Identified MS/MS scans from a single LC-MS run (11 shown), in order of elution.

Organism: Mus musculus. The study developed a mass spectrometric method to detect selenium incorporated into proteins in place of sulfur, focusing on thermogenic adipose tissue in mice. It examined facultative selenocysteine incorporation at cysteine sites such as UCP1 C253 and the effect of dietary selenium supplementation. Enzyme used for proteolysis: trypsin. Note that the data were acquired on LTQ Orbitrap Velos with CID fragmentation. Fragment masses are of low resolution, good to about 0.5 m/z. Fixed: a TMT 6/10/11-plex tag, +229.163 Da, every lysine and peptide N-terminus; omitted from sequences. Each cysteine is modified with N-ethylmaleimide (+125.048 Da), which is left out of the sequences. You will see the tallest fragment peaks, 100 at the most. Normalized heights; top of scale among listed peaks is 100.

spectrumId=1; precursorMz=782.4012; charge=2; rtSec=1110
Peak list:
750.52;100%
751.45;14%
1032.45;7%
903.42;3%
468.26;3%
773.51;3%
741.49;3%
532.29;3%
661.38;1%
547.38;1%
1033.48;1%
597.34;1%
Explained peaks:
b7: 1032.45
b6: 903.42
parent-H2O^2+: 773.51
y4: 532.29
y5: 661.38
b3: 547.38
b7 iso1: 1033.48
First choice: STELNEEPLM(ox)R
P(correct): 0.90
Competing matches: none close
Calculated mass: 1562.7813 Da | Protein: Collagen alpha-3(VI) chain (Col6a3, E9PWQ3)

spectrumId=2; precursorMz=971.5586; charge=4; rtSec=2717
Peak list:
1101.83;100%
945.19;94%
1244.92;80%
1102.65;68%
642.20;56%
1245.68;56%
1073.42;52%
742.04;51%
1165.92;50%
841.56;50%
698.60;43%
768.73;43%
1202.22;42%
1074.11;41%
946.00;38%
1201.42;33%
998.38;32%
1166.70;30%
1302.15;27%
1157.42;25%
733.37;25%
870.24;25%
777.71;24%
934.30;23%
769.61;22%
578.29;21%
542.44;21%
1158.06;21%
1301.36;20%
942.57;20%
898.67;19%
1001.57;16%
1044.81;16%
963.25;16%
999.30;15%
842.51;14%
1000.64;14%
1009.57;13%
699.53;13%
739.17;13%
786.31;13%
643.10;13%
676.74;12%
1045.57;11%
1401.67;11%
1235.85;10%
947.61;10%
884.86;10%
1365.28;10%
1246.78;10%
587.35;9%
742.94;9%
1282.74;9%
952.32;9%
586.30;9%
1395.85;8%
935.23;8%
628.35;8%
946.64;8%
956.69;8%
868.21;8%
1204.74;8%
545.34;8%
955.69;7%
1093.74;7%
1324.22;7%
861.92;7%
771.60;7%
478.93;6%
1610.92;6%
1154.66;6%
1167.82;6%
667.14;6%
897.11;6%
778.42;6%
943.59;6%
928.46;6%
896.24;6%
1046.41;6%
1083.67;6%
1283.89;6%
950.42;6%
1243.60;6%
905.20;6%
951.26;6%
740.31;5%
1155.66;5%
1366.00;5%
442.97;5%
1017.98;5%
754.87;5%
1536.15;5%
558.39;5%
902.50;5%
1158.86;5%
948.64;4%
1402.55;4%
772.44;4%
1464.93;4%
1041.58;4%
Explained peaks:
y22^2+: 1101.83
y18^2+: 945.19
y25^2+: 1244.92
b8^2+: 642.20
y21^2+: 1073.42
b10^2+: 742.04
y23^2+ or b31^3+: 1165.92
b12^2+: 841.56
b9^2+: 698.60
y24^2+: 1201.42
b16^2+: 998.38
b13^2+: 870.24
b11^2+ or y23^3+: 777.71
b15^2+ or y28^3+: 934.30
b6^2+: 542.44
y26^2+: 1301.36
b14^2+: 898.67
y20^2+: 1044.81
y14^2+: 739.17
y25-H2O^2+: 1235.85
b4: 884.86
y27^2+: 1365.28
b1: 587.35
b8: 1282.74
b9: 1395.85
b5: 955.69
b7: 1154.66
b6: 1083.67
b8 iso1: 1283.89
b7 iso1: 1155.66
b4^2+: 442.97
First choice: KILAAQAQLSAQGGAQPSVEAPAPPRPTATQLTR
P(correct): 0.98
Competing matches: none close
Calculated mass: 3882.1845 Da | Protein: Mitochondrial glutamate carrier 1 (Slc25a22, Q9D6M3)

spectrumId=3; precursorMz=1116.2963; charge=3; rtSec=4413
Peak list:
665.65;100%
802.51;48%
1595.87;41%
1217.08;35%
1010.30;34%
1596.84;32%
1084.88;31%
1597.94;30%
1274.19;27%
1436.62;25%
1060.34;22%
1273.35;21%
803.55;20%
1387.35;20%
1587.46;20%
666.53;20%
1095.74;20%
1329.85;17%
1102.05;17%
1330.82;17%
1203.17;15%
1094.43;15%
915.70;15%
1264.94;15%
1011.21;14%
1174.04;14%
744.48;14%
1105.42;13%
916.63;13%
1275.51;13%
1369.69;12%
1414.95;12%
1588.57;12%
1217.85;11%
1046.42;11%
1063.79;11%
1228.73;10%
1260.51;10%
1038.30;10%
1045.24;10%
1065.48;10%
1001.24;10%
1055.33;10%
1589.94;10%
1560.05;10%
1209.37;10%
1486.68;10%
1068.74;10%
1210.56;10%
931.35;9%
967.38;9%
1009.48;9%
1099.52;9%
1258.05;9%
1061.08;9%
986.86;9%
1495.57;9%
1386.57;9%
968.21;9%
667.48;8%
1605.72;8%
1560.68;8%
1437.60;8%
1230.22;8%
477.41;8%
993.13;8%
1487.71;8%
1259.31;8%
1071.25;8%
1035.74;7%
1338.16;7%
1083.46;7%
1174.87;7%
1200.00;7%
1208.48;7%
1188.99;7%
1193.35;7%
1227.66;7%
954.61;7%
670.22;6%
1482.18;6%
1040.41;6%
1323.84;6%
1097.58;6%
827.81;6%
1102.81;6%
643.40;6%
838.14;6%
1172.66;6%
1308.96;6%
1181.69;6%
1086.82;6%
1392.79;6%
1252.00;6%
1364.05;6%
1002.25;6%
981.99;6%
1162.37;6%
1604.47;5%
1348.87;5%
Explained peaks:
y8^2+: 665.65
y5: 802.51
b18^2+: 1217.08
y15^2+: 1060.34
y5 iso1: 803.55
y8: 1329.85
y8 iso1: 1330.82
y6: 915.70
b10: 1414.95
b9: 1228.73
b17^2+: 1038.30
b23^2+: 1486.68
y14^2+: 967.38
b16^2+: 1009.48
b8: 1099.52
b21^2+: 1386.57
y2: 477.41
y17-H2O^2+: 1172.66
y17^2+: 1181.69
First choice: RSALQSINEWASQTTDGKLPEVTK
P(correct): 0.99
Competing matches: none close
Calculated mass: 3345.8501 Da | Protein: Serpin H1 (Serpinh1, P19324)

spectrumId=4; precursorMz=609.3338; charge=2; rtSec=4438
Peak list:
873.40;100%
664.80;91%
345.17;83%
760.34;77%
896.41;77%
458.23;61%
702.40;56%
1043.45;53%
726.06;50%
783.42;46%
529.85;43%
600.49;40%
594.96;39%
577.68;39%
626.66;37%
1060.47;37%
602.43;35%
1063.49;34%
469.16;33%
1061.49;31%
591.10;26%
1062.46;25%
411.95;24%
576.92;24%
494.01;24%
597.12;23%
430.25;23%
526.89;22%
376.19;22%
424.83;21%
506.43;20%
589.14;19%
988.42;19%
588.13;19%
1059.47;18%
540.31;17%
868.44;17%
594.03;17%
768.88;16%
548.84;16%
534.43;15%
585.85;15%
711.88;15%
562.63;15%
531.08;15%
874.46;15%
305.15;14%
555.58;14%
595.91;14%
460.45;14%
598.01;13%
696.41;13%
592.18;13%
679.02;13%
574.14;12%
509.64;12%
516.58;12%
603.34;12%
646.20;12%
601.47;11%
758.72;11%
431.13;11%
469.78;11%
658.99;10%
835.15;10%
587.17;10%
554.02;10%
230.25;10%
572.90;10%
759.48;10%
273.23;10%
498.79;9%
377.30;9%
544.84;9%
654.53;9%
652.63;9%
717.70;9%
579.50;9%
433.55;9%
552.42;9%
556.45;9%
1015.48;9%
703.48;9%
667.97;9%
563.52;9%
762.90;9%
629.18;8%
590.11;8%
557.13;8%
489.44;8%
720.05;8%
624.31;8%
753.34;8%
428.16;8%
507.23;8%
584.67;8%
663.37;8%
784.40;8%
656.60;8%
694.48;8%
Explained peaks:
y6: 873.40
b1: 345.17
y5: 760.34
b5: 896.41
b2: 458.23
b6: 1043.45
b4: 783.42
parent-H2O^2+: 600.49
a2: 430.25
y6 iso1: 874.46
y2-NH3: 305.15
y4: 663.37
b4 iso1: 784.40
First choice: DIPCIFR
P(correct): 0.95
Competing matches: none close
Calculated mass: 1216.6477 Da

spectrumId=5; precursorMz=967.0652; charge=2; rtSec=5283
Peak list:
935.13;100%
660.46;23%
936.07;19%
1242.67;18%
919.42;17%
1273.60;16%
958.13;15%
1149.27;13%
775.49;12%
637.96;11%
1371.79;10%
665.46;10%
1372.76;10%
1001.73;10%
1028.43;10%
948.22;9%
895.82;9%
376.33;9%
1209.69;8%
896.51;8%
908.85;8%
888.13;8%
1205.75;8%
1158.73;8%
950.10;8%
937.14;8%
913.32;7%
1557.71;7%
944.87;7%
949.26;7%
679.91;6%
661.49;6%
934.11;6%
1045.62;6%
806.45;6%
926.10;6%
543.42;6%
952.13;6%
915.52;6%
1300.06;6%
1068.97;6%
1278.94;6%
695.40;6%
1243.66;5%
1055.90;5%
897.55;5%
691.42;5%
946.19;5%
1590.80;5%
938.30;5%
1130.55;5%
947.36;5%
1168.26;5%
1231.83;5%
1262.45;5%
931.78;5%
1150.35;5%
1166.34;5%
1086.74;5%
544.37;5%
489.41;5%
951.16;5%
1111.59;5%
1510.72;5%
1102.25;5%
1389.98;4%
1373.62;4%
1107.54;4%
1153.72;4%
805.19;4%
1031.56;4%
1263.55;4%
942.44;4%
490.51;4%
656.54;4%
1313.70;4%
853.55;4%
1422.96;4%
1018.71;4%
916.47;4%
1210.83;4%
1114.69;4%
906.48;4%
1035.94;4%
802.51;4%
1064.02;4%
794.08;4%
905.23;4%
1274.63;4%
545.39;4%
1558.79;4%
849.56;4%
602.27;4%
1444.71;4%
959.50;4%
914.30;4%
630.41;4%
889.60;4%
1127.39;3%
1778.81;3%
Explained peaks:
y9: 1242.67
parent-H2O^2+: 958.13
y10-H2O: 1371.79
y10-H2O iso1: 1372.76
y1: 376.33
b12: 1557.71
y9 iso1: 1243.66
b4: 691.42
y12: 1590.80
b9: 1231.83
y2: 489.41
y7: 1031.56
b12 iso1: 1558.79
b11: 1444.71
First choice: LNSFPNSIENVLK
P(correct): 0.90
Competing matches: none close
Calculated mass: 1932.1086 Da | Protein: Proteasome activator complex subunit 4 (Psme4, Q5SSW2)

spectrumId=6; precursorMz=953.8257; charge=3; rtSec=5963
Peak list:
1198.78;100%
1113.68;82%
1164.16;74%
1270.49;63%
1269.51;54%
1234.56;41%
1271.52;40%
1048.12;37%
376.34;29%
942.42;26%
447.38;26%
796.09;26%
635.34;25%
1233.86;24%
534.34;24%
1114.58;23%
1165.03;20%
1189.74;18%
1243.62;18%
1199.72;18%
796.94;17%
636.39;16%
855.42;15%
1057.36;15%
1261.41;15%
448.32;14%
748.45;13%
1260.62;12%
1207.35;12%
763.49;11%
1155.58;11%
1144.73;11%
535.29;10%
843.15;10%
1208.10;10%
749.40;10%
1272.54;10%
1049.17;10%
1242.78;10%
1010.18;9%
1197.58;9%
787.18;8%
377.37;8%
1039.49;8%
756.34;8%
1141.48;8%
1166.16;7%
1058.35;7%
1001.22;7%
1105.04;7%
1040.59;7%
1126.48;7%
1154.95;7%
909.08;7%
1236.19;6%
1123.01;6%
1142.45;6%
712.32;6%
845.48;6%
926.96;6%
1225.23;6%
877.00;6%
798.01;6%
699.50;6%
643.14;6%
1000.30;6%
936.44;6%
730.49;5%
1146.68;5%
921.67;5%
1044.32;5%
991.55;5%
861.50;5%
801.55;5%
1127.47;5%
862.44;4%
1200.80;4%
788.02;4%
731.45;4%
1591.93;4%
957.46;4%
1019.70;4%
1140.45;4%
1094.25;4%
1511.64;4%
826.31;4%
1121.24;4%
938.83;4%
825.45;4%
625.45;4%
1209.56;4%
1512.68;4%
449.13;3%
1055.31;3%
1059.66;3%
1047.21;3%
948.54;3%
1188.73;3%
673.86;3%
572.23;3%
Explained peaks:
b8: 1269.51
y1: 376.34
y2: 447.38
y15^2+: 796.09
y4: 635.34
b22-H2O^2+ or y22-NH3^2+: 1233.86
y3: 534.34
y5: 748.45
b21^2+: 1207.35
b22^2+: 1242.78
b6: 1039.49
y5-H2O: 730.49
y6: 861.50
y8: 1019.70
b7: 1140.45
y7: 948.54
First choice: FASYCLTEPGSGSDAASLLTSAK
P(correct): 0.99
Competing matches: none close
Calculated mass: 2858.4414 Da | Protein: Isobutyryl-CoA dehydrogenase, mitochondrial (Acad8, Q9D7B6)

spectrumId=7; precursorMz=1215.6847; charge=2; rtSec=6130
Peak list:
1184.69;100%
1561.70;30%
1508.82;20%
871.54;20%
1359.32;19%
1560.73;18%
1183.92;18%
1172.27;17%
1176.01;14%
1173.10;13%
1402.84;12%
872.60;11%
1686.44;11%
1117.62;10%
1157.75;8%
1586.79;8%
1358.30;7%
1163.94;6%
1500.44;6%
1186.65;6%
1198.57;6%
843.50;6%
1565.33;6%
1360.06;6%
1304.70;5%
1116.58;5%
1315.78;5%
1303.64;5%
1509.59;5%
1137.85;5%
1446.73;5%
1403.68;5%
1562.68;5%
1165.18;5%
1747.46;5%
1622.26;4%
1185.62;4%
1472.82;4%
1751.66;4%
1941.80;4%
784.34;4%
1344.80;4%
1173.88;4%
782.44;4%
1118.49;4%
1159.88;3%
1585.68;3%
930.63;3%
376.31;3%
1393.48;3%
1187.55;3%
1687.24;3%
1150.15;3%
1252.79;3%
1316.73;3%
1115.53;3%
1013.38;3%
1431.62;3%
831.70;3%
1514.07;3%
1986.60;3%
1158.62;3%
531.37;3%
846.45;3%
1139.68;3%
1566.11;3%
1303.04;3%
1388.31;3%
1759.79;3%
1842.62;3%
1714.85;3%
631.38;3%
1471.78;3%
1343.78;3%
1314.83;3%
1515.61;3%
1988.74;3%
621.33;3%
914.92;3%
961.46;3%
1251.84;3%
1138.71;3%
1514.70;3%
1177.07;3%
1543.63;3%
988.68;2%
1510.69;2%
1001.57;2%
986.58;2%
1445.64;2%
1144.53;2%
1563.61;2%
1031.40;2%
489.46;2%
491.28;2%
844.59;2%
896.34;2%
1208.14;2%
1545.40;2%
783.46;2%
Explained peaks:
y8-NH3: 1184.69
y11: 1560.73
b8: 1116.58
y8-NH3 iso1: 1185.62
y1: 376.31
b3: 531.37
y5: 846.45
y9: 1314.83
b7: 1001.57
y2: 489.46
First choice: TISPQNMDILQNPLM(ox)IK
P(correct): 0.95
Competing matches: none close
Calculated mass: 2429.3428 Da | Protein: Alpha-N-acetylgalactosaminidase (Naga, Q9QWR8)

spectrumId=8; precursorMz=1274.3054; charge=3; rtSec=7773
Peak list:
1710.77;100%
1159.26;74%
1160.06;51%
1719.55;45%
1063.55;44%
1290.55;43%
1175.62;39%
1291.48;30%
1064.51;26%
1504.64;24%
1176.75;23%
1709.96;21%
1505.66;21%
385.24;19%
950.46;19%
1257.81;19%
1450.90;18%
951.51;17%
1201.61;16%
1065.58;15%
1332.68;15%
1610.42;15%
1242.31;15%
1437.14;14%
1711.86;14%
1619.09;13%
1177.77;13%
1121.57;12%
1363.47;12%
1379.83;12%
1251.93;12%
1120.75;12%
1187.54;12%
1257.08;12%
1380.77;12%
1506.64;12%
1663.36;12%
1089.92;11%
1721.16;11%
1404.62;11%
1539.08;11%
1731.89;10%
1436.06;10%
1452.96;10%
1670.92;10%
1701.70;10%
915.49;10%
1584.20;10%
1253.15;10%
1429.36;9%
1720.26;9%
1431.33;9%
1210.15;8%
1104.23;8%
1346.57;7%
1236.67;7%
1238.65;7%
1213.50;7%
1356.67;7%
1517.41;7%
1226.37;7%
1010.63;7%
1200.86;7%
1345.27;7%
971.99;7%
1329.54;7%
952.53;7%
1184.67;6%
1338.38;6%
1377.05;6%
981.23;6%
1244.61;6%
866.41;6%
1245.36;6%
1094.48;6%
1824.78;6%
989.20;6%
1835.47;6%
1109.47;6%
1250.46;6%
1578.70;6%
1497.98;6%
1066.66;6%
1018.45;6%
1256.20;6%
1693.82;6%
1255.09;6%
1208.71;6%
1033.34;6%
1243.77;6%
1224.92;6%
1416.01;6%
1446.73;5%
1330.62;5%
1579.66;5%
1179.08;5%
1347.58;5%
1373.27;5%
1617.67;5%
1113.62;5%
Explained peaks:
b19^2+: 1159.26
b8: 1063.55
y11: 1290.55
y10: 1175.62
y11 iso1: 1291.48
b8 iso1: 1064.51
y13: 1504.64
y10 iso1: 1176.75
b29-H2O^2+: 1709.96
y13 iso1: 1505.66
y3: 385.24
b7: 950.46
b27^2+: 1619.09
y24^2+: 1379.83
b21-H2O^2+: 1257.08
y15: 1731.89
y25^2+: 1436.06
y8: 915.49
b11: 1346.57
y15^2+: 866.41
b11 iso1: 1347.58
y14: 1617.67
First choice: TVSYNGVLGPECGTEDINLTLDPYSENSIPLR
P(correct): 0.90
Competing matches: none close
Calculated mass: 3819.8716 Da | Protein: Protein-glutamine gamma-glutamyltransferase 2 (Tgm2, P21981)

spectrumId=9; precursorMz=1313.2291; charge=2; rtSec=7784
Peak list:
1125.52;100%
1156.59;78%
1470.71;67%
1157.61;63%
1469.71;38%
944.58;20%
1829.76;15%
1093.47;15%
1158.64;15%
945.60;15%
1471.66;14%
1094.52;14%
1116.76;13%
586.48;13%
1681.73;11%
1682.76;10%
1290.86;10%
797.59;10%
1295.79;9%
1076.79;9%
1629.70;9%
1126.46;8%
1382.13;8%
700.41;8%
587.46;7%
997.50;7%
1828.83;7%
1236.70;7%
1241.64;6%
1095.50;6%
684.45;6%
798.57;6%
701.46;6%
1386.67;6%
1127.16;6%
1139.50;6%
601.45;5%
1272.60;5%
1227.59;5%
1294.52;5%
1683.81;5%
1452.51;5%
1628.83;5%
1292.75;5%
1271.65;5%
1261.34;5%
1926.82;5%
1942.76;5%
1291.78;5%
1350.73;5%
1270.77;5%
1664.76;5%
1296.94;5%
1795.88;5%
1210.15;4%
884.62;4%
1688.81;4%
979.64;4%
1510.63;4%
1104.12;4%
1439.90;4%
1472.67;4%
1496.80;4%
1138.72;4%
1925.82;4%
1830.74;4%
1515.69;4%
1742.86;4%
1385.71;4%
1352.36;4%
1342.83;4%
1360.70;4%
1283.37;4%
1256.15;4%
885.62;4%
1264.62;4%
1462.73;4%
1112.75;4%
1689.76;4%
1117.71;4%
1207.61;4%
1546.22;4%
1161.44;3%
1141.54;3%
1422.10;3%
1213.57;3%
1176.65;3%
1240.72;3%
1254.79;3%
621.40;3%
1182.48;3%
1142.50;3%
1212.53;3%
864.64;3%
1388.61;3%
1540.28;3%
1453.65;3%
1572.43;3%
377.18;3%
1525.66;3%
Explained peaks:
y18^2+: 1125.52
y8: 1156.59
y8 iso1: 1157.61
b11: 1469.71
y6: 944.58
y6 iso1: 945.60
y3: 586.48
b13: 1681.73
b13 iso1: 1682.76
b5: 797.59
y17^2+: 1076.79
y4: 700.41
b7: 997.50
y14: 1828.83
b4: 684.45
b5 iso1: 798.57
y8-NH3: 1139.50
y12: 1628.83
y9: 1271.65
b13-NH3: 1664.76
b6: 884.62
b7-H2O: 979.64
y11-H2O: 1496.80
y10: 1385.71
b9: 1240.72
b1: 377.18
First choice: FPPLISINENDPDLMNPIK
P(correct): 0.99
Competing matches: none close
Calculated mass: 2624.4290 Da

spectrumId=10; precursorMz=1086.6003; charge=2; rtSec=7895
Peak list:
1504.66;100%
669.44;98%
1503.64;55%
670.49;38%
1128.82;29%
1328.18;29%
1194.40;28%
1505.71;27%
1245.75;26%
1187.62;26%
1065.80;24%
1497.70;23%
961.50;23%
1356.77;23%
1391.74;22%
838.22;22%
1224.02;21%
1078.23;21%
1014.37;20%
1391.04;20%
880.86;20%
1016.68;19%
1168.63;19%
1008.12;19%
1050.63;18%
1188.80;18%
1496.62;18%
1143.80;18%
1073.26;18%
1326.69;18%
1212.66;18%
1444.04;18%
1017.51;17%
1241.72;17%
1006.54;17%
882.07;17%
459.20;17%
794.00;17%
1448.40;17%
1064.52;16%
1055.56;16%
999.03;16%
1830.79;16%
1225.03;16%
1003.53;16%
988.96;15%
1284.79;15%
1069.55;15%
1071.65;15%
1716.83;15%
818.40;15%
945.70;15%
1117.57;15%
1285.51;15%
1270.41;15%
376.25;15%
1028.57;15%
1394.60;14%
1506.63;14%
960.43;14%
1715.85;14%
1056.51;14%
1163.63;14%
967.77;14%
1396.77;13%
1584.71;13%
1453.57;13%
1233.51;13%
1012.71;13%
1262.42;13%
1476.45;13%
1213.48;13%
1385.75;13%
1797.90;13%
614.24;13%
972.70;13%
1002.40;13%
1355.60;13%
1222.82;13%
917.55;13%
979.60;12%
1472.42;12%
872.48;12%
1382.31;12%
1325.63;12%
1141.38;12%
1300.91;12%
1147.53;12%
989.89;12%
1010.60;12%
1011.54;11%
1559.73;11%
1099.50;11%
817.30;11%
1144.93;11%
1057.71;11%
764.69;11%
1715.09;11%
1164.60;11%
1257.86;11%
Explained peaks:
y10-H2O^2+: 669.44
y8: 1187.62
y8 iso1: 1188.80
b8: 1212.66
y9-NH3: 1241.72
y1: 376.25
y6: 960.43
b10: 1453.57
b8 iso1: 1213.48
b9: 1325.63
b7: 1099.50
b4: 817.30
y12: 1715.09
First choice: IDMCPANILQETLK
P(correct): 0.99
Competing matches: none close
Calculated mass: 2171.1736 Da | Protein: GTP-binding protein 1 (Gtpbp1, O08582)

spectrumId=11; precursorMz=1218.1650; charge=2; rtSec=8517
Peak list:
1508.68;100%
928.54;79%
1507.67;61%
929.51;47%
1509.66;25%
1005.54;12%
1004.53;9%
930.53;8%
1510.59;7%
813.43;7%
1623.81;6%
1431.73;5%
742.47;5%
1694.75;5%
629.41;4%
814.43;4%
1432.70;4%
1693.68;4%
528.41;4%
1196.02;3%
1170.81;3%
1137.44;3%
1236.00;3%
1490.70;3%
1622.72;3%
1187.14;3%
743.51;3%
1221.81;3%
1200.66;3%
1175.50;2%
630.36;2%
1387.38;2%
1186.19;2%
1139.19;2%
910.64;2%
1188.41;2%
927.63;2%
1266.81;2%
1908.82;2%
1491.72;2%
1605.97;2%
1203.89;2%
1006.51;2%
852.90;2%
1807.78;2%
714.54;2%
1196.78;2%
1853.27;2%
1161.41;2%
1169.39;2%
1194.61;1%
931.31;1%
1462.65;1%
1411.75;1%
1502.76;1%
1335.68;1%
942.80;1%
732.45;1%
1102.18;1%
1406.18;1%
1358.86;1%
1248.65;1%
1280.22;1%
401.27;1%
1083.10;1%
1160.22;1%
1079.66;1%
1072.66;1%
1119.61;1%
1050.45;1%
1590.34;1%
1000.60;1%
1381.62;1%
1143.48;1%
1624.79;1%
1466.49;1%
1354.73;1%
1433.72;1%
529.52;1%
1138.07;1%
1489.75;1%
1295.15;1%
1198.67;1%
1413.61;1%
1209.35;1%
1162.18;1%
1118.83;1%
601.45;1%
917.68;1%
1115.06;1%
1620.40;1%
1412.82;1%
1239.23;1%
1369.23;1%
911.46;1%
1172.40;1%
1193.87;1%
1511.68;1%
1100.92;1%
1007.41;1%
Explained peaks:
b7: 928.54
y14: 1507.67
b7 iso1: 929.51
y9: 1004.53
b6: 813.43
b12: 1431.73
b5: 742.47
y16 iso1: 1694.75
b4: 629.41
b6 iso1: 814.43
b12 iso1: 1432.70
y16: 1693.68
b3: 528.41
y15: 1622.72
b5 iso1: 743.51
b4 iso1: 630.36
b7-H2O: 910.64
b3 iso1: 529.52
First choice: GIQTLADPGSFDSNAFALLLR
P(correct): 0.99
Competing matches: none close
Calculated mass: 2434.3059 Da | Protein: COMM domain-containing protein 3 (Commd3, Q63829)